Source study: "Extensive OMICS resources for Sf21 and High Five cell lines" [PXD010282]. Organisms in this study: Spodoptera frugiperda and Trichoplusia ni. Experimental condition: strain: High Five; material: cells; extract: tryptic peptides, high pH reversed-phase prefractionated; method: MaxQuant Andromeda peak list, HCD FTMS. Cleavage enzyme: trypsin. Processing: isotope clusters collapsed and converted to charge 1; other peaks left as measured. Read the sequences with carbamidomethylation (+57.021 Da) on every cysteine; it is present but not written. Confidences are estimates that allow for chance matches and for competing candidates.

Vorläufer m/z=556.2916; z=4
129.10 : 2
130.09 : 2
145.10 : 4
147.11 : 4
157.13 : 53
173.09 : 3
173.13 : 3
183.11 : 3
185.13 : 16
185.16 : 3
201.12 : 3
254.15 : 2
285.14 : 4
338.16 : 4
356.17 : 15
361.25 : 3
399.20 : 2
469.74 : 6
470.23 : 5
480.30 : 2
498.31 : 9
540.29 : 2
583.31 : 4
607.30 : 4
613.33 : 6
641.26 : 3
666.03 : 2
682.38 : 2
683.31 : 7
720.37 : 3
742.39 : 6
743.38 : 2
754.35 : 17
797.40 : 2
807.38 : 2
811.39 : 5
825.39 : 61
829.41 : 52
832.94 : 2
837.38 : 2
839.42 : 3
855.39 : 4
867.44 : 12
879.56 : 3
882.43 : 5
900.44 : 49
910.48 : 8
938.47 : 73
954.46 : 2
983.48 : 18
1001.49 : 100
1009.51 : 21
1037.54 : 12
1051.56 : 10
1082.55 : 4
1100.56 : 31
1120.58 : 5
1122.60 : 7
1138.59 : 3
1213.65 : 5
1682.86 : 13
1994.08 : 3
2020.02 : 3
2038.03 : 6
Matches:
#1 ALAFHPTEAALVTASEDHTLK	high, 99%
Modified residues: none; Formula: C99H156N26O32; Calculated monoisotopic mass: 2221.1379 Da; Matched intensity: 76%; Protein: Striatin-3 (LOC113497250, A0A7E5VW16); Residues: 380-400; Observed mass: 2221.137 Da
Matched peaks: 147.11 y1 | 361.25 y3 | 498.31 y4 | 613.33 y5 | 829.41 y7 | 900.44 y8 | 1001.49 y9 | 1100.56 y10 | 1213.65 y11 | 1682.86 y16 | 2038.03 y19 | 185.13 b2 | 540.29 b5 | 867.44 b8 | 938.47 b9 | 469.74 b9 2+ | 1009.51 b10 | 1122.60 b11 | 129.10 y1-H2O | 130.09 y1-NH3 | 480.30 y4-H2O | 811.39 y7-H2O | 882.43 y8-H2O | 983.48 y9-H2O | 1082.55 y10-H2O | 832.94 y16-H2O 2+ | 2020.02 y19-H2O | 157.13 a2 | 910.48 a9 | 145.10 int(TA-CO) | 173.09 int(TA) | 173.13 int(VT-CO) | 183.11 int(VT-H2O) | 201.12 int(VT) | 285.14 int(FH) | 356.17 int(AFH) | 583.31 int(PTEAAL)